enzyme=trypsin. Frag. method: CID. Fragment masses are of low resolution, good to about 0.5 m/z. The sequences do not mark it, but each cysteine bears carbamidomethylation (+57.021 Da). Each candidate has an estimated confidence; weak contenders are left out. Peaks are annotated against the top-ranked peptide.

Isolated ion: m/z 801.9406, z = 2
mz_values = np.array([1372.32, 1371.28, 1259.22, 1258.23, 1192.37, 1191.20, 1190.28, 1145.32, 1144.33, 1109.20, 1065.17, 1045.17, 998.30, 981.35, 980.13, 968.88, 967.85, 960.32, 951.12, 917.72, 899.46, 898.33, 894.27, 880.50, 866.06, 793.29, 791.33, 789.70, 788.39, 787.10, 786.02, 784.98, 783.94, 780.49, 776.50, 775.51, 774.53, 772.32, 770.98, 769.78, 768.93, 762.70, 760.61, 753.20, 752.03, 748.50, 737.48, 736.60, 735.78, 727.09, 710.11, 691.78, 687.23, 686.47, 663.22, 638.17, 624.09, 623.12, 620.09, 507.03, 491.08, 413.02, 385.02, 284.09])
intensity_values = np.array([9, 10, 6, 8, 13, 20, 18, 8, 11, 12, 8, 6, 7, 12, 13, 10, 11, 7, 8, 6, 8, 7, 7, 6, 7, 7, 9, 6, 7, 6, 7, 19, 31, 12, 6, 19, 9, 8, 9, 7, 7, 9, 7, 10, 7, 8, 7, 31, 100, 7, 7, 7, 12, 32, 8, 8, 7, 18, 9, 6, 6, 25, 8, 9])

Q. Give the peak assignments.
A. 980.13: y9; 1190.28: y11; 284.09: b3; 413.02: b4; 623.12: b6; 710.11: b7; 898.33: b9; 1045.17: b10; 1144.33: b11; 1258.23: b12; 1371.28: b13; 385.02: a4; 624.09: b6 M+1; 1145.32: b11 M+1; 1259.22: b12 M+1; 1372.32: b13 M+1

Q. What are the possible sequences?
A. GLIEPISSTFVNLVN (confident)

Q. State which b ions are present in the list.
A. b3, b4, b6, b7, b9, b10, b11, b12 and b13.

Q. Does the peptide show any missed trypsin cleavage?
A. It has none.

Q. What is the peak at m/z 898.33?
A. m/z 898.33 corresponds to b9, i.e. the first 9 residues (GLIEPISST), charge 1+.